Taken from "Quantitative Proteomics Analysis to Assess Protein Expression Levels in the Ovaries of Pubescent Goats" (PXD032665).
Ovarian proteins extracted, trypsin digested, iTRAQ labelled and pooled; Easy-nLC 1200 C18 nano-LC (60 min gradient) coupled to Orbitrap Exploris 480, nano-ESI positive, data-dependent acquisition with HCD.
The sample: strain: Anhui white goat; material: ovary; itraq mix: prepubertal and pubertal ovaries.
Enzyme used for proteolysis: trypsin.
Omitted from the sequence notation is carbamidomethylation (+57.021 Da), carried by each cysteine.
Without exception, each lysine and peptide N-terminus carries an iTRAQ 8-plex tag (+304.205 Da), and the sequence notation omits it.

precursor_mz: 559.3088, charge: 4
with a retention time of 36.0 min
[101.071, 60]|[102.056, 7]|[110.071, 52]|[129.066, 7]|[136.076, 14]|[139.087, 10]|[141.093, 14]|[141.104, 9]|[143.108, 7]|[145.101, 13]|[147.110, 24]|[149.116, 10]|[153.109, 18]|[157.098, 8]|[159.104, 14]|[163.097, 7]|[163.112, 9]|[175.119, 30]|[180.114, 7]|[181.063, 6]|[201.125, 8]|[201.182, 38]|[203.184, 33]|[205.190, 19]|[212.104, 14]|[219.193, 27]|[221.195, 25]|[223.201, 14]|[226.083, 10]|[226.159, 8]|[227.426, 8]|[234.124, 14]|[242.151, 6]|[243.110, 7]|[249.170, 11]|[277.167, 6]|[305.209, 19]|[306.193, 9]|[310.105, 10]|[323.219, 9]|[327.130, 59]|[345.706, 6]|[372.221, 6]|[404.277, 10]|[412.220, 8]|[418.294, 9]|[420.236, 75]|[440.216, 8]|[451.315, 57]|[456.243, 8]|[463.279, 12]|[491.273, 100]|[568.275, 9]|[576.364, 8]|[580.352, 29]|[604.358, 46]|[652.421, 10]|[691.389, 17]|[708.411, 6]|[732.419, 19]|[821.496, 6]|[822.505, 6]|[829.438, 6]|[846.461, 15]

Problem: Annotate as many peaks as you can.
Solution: 451.315 y1 +K, 226.159 y1++, 580.352 y2 +E, 708.411 y3 +Q, 821.496 y4 +L, 420.236 b1 +D, 491.273 b2 +A, 604.358 b3 +I, 732.419 b4 +Q, 846.461 b5 +N, 691.389 y3-NH3, 345.706 y3-H2O++, 829.438 b5-NH3, 463.279 a2, 576.364 a3, 101.071 immonium Q, 102.056 immonium E, 305.209 intact tag, 822.505 y4 13C

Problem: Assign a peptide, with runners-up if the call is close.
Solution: DAIQNPNDIQLQEK - almost certain, 99%

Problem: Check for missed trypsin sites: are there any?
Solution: The peptide contains none.

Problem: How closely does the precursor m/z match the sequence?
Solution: The calculated m/z equals 559.3114; accordingly, the error equals -4.6 ppm.

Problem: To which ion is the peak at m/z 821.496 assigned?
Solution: The peak at m/z 821.496 is the ion y4, which here means the last 4 residues (LQEK), charge 1+.

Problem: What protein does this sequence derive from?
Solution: CYRIA/CYRIB Rac1 binding domain-containing protein (A0A8C2RDF7), residues 114 to 127; number of other genes with the same peptide: 3.